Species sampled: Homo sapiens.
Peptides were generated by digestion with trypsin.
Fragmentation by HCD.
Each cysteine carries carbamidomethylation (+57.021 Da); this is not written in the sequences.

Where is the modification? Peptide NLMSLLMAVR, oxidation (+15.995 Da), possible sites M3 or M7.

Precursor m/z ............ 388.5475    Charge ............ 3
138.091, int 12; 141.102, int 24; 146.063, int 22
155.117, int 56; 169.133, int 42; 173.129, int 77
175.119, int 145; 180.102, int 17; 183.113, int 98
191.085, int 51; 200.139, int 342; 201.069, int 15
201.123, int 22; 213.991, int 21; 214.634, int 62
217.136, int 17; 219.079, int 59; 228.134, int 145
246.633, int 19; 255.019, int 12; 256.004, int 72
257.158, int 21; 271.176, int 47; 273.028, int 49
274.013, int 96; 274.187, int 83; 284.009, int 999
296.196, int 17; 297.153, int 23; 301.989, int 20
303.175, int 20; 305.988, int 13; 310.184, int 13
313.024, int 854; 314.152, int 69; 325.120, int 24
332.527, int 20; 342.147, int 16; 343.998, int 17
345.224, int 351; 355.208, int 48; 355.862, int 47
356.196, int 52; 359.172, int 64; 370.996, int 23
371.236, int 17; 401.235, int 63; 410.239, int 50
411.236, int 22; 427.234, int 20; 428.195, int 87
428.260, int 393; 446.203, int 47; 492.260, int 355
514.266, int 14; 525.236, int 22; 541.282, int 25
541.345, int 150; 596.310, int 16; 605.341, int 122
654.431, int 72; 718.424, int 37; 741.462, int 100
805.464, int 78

Judged by y4 at 492.260, y5 at 605.341 and y7 at 805.464, the fit is to M7 and not to M3. Position of the modification: M7. Written out: NLMSLLM(+15.99)AVR.

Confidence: 99%
Matched peaks:
ion	m/z
y1	175.119
a2	200.139
y4-CH4SO++	214.634
b2	228.134
y4++	246.633
y2-NH3	257.158
y5-CH4SO++	271.176
y2	274.187
y5++	303.175
b3-NH3	342.147
y3	345.224
b3	359.172
b4-H2O	428.195
y4-CH4SO	428.260
b4	446.203
y4	492.260
b5-H2O	541.282
y5-CH4SO	541.345
y5	605.341
y6-CH4SO	654.431
y6	718.424
y7-CH4SO	741.462
y7	805.464